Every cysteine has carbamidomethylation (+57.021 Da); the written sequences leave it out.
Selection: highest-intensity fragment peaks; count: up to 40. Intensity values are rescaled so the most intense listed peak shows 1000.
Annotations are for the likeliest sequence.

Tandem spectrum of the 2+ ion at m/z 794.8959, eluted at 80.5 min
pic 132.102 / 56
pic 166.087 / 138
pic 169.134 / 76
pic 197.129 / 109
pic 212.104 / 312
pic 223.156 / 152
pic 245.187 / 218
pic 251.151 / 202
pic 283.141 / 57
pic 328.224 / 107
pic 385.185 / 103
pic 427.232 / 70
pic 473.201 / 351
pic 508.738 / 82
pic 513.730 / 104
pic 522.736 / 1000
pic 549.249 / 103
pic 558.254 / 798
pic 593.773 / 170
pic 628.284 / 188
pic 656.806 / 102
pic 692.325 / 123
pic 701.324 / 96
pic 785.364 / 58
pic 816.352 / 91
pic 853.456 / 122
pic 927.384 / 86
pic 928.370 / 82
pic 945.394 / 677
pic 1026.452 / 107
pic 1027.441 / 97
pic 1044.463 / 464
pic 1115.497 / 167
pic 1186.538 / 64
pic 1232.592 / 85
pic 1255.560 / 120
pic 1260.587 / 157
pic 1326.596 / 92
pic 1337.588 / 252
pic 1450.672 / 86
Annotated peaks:
132.102,y1
245.187,y2
385.185,b4
701.324,b7
816.352,b8
927.384,b9-H2O
928.370,b9-NH3
945.394,b9
1026.452,b10-H2O
1027.441,b10-NH3
1044.463,b10
1115.497,b11
1186.538,b12
1255.560,b13-H2O
1326.596,b14-H2O
Sequences that fit:
1) QGAQSTQDEVAASAIL	99%
Monoisotopic mass: 1587.7740 Da | Precursor mass error: +2.0 ppm | Share of listed intensity explained: 33% | Backbone bonds with an ion: 9 of 15 | Precursor neutral mass: 1587.777 Da | Residues whose order the peaks leave open: Q1-Q4, S5-Q7, S13-A14

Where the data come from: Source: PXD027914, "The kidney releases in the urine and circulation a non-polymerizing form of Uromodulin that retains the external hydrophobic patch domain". Organism of origin: Homo sapiens. Conditions of this sample: method: Orbitrap Fusion Lumos, chymotrypsin digest, EThcD. Enzyme: chymotrypsin. Precursors were fragmented using HCD.